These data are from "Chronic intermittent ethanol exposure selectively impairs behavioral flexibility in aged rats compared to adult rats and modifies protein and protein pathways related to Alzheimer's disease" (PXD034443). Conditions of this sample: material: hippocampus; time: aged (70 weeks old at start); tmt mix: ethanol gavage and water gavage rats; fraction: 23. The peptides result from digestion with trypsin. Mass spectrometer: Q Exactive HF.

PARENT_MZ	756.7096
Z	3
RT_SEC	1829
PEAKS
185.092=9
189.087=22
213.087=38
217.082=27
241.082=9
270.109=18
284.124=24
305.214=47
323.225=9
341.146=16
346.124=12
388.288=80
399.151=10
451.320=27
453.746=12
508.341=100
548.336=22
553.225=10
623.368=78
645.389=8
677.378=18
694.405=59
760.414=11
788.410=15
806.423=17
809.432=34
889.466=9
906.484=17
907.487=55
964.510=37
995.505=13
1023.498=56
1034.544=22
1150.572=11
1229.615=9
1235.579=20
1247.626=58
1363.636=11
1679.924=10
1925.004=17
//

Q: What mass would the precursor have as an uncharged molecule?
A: It comes to 2267.107 Da, via (m/z − 1.00728) × 3.

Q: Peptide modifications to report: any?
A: Yes. What should be reported: a TMTpro tag on K6 and a TMTpro tag on K16.

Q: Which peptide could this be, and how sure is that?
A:
1) SEEEDK[+304.2071]PDAGPDADGK[+304.2071] (0.99)

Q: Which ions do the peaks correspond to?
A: 451.32 is y1+, 508.34 is y2+, 623.37 is y3+, 694.41 is y4+, 809.43 is y5+, 906.48 is y6+, 453.75 is y6++, 1034.54 is y8+, 217.08 is b2+, 346.12 is b3+, 677.38 is y4-NH3+, 889.47 is y6-NH3+, 189.09 is a2+, 185.09 is PD-CO internal, 213.09 is PD internal, 270.11 is GPD internal, 284.12 is PDA internal, 341.15 is PDAG internal, 399.15 is PDAD internal, 548.34 is DK[+304.2071] internal, 553.23 is PDAGPD internal, 645.39 is DK[+304.2071]P internal, 760.41 is DK[+304.2071]PD internal, 806.42 is EEDK[+304.2071] internal, 305.21 is cleaved tag

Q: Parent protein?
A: A-kinase anchor protein 12 (Akap12, Q5QD51), residues 1466 to 1481.

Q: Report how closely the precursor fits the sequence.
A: Expected m/z 756.7090; deviation +0.8 ppm.

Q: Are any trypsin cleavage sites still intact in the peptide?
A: Missed sites: 0.